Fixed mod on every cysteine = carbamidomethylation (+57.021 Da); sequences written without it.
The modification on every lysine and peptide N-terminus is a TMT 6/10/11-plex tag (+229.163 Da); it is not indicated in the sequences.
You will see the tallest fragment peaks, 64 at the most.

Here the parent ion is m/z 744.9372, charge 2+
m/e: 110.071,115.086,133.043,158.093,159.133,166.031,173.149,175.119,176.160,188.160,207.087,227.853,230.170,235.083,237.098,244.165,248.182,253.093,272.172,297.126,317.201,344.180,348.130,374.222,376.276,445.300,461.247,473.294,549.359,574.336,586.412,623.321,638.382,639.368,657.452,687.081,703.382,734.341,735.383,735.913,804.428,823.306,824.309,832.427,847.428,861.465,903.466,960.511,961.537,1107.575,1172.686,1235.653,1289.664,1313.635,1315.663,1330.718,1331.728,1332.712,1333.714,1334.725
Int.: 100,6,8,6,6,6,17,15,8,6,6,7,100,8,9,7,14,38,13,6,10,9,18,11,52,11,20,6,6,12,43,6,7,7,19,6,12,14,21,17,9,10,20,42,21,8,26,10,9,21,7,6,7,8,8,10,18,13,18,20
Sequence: SGVTEEAPLK [99%]
PTMs: only the fixed ones; Elemental formula: C60[13C]8H115N13[15N]2O21; Calculated mass: 1487.8601 Da; Precursor mass error: -0.2 ppm; Bonds covered: 8 of 9; Species: Homo sapiens; Order not fixed by the main ion series: P8-L9
Identified fragments:
230.170	tag ion
317.201	b1
374.222	b2
376.276	y1
445.300	a3
473.294	b3
574.336	b4
586.412	y3
657.452	y4
703.382	b5
804.428	a6
832.427	b6
903.466	b7
1172.686	y9

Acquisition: The sample originates from Homo sapiens. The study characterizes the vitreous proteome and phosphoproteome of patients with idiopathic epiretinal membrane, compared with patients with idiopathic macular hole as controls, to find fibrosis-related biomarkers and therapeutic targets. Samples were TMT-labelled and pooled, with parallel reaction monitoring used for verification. Recorded for this sample: material: vitreous humor. The digestion used trypsin. Which instrument and fragmentation? Orbitrap Exploris 480 and HCD.